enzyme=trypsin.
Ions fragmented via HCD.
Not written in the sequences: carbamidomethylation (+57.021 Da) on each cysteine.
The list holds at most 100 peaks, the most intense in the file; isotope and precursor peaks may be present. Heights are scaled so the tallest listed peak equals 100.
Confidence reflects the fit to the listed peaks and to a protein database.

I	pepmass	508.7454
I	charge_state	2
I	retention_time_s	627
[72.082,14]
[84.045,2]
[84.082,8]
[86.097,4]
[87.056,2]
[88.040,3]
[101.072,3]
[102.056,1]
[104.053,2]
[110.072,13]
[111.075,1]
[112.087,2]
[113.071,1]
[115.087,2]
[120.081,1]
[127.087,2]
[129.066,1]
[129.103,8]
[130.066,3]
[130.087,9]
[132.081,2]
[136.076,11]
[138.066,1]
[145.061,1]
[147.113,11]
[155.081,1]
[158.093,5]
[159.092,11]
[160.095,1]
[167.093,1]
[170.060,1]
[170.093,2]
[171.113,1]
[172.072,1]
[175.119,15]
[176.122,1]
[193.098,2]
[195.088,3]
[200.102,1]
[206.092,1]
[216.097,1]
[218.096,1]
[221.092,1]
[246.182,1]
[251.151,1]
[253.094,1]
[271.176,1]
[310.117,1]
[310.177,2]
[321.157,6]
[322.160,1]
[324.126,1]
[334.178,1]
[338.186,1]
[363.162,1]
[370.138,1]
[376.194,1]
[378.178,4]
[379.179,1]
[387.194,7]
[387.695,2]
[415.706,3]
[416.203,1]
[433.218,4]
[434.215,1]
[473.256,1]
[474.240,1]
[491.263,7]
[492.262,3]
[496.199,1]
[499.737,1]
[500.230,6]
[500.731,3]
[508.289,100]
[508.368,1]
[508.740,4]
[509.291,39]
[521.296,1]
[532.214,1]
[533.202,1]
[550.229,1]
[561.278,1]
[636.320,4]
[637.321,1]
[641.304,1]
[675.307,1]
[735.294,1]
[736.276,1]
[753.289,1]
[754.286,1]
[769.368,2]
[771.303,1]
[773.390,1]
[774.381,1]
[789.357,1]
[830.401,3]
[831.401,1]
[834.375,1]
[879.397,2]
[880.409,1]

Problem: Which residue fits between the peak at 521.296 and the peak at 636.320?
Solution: The interval measures 115.024 and matches aspartate (D), residue mass 115.027.

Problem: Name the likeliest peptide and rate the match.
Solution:
1) WGHDSTSVK (prob. 99%)

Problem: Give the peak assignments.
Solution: 72.082 [Imm-V] | 84.082 [Imm-K-NH3] | 88.040 [Imm-D] | 110.072 [Imm-H] | 111.075 [Imm-H+i] | 129.103 [y1-H2O] | 130.087 [y1-NH3] | 147.113 [y1] | 159.092 [Imm-W] | 160.095 [Imm-W+i] | 246.182 [y2] | 310.117 [int. GHD] | 363.162 [b3-H2O] | 387.194 [y7^2] | 387.695 [y7^2+i] | 415.706 [y8^2] | 416.203 [y8^2+i] | 496.199 [b4] | 499.737 [prec-H2O^2] | 500.230 [prec-NH3^2] | 500.731 [prec-NH3^2+i] | 521.296 [y5] | 636.320 [y6] | 637.321 [y6+i] | 753.289 [b7-H2O] | 771.303 [b7] | 773.390 [y7] | 830.401 [y8] | 831.401 [y8+i]

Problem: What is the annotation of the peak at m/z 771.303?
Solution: Ion: b7. m/z: 771.303. Corresponds to the first 7 residues (WGHDSTS), charge 1+.